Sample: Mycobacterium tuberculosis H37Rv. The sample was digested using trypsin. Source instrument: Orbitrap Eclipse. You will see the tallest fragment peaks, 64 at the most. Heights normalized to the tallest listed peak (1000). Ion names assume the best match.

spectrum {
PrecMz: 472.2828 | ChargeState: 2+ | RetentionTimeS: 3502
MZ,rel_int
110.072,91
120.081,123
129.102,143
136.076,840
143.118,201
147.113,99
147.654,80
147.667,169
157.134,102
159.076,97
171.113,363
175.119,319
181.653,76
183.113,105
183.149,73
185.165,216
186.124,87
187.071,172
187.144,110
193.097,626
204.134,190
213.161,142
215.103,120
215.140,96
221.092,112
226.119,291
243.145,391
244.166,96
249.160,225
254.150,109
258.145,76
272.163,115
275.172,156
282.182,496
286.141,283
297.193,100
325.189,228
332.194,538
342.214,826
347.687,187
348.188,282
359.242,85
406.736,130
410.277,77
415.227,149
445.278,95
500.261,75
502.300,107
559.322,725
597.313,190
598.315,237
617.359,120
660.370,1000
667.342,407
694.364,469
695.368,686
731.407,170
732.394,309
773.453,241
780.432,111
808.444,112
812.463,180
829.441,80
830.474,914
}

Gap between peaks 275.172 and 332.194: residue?
The difference is 57.022, which corresponds to glycine (G), residue mass 57.021.

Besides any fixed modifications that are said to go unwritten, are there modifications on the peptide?
Nope.

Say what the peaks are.
* 129.102 = y1-H2O
* 143.118 = a2
* 147.113 = y1
* 171.113 = b2
* 186.124 = y2-H2O
* 204.134 = y2
* 254.150 = GLT-H2O internal
* 258.145 = y3-NH3
* 272.163 = GLT internal
* 275.172 = y3
* 332.194 = y4
* 406.736 = y10-H2O 2+
* 445.278 = y5
* 502.300 = y6
* 559.322 = y7
* 660.370 = y8
* 773.453 = y9
* 812.463 = y10-H2O
* 830.474 = y10

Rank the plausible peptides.
1. IGLTGGIGAGK (firm)

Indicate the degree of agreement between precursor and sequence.
Computed m/z 472.2822, giving +1.3 ppm error.

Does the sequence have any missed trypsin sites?
No.